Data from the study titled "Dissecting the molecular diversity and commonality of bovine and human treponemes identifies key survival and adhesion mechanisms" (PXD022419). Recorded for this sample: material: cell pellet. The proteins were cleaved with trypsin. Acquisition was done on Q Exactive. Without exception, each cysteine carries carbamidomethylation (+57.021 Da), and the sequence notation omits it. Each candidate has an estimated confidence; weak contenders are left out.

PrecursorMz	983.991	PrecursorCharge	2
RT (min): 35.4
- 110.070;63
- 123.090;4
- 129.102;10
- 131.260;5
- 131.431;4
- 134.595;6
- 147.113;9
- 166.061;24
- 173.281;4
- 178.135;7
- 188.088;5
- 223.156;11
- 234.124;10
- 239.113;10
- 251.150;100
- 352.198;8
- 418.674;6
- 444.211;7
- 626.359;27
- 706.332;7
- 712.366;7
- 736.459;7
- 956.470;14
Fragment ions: 110.07 (imm. H), 129.10 (y1-18), 147.11 (y1), 223.16 (a2), 239.11 (internal HT), 251.15 (b2), 352.20 (b3), 706.33 (y6), 956.47 (y8)
What it could be:
1. LHTGLTADTTHLDVDTEK	90%
Mods: none; Elemental formula: C83H135N23O32; Theoretical neutral mass: 1965.9643 Da; Intensity explained: 65%; Residues whose order the peaks leave open: L1-H2, G4-T10, H11-L12, D13-E17